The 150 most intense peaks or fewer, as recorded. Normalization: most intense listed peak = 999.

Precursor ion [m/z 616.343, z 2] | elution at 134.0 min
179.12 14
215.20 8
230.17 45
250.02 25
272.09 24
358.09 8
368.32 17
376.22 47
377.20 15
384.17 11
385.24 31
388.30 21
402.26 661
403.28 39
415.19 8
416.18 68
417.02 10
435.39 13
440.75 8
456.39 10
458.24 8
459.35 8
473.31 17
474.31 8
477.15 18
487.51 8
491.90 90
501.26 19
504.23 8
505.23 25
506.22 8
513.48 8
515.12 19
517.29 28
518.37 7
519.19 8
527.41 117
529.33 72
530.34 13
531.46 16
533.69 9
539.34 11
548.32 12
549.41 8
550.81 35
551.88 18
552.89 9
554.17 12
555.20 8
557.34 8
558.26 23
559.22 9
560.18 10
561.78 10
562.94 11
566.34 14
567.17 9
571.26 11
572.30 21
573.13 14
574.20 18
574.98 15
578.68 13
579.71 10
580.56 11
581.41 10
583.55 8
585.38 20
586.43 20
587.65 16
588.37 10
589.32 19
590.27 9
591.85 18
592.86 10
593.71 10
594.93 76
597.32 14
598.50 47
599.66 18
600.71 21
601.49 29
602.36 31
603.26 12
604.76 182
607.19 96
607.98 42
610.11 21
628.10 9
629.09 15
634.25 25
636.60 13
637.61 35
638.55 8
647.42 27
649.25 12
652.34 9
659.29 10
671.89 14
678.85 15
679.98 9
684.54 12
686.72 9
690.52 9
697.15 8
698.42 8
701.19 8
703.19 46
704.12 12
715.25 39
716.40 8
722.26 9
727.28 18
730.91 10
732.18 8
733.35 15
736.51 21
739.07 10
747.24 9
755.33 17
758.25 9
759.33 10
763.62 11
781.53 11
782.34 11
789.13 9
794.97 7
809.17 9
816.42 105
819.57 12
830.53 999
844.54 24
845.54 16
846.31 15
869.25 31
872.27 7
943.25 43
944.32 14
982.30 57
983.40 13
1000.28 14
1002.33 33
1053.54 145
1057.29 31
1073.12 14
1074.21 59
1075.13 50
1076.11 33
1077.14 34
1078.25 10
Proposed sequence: (+229.16)-WLWDIGGR
Confidence: 0.99
PTMs: a TMT 6/10/11-plex tag on the N-terminus
Molecular formula: C56[13C]4H87N14[15N]O13
Calculated mass: 1230.6712 Da
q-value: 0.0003
Protein match: FRAS1-related extracellular matrix protein 1 (FREM1, Q5H8C1)
Location: 2101-2108
Taxon: Homo sapiens
Measured neutral mass: 1230.671 Da
Peak annotations: y3-NH3 at 272.09, y4-NH3 at 385.24, a1 at 388.30, y4 at 402.26, y4 iso1 at 403.28, b1 at 416.18, b1 iso1 at 417.02, y5 at 517.29, y5 iso1 at 518.37, b2 at 529.33, b2 iso1 at 530.34, p-H2O 2+ at 607.19, y6 at 703.19, y6 iso1 at 704.12, b3 at 715.25, b3 iso1 at 716.40, y7 at 816.42, b4 at 830.53

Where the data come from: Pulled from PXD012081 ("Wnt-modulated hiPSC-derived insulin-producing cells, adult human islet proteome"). Material from Homo sapiens was analysed. Recorded for this sample: run type: fraction series; material: hiPSC-derived pancreatic endocrine cells and adult pancreatic islets (mixed in TMT pool); extract: basic pH reversed-phase peptide fraction. Peptides were produced with trypsin as the protease. Acquisition details: instrument Orbitrap Fusion, fragmentation CID. Fragment m/z values are accurate only to about 0.5.